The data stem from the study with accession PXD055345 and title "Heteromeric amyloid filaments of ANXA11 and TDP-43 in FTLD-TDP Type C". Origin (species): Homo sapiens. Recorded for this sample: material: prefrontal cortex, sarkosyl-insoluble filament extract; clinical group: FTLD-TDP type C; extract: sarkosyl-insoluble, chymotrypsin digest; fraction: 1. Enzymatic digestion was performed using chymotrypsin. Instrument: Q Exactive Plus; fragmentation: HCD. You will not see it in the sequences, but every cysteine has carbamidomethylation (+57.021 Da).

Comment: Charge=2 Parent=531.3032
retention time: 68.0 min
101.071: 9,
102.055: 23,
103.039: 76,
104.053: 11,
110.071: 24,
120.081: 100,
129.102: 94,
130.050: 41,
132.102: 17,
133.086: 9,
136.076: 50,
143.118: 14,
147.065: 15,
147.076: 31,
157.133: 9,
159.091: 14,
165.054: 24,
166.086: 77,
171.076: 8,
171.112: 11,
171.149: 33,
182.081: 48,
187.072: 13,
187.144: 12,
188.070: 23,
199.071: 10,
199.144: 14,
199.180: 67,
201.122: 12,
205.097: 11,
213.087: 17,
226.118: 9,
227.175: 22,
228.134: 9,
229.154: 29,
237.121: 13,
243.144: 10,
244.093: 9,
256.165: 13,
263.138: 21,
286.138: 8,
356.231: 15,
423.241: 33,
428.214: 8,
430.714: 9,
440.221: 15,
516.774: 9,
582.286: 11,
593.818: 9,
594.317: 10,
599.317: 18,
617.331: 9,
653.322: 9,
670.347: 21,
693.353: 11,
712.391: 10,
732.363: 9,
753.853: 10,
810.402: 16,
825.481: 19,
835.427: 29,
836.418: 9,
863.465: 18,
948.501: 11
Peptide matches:
1) ILNKINEAF (confidence 98%)
Modifications: none; Elemental formula: C49H80N12O14; Error: +0.1 ppm; Explained intensity: 27%; Bond coverage: 3 of 8; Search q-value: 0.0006; Species: Homo sapiens; Order not shown by the fragments: N3-E7
Ions assigned: 166.086 -> y1 | 237.121 -> y2 | 835.427 -> y7 | 227.175 -> b2 | 825.481 -> b7 | 199.180 -> a2 | 356.231 -> LNK internal | 428.214 -> INEA internal | 102.055 -> immonium E | 120.081 -> immonium F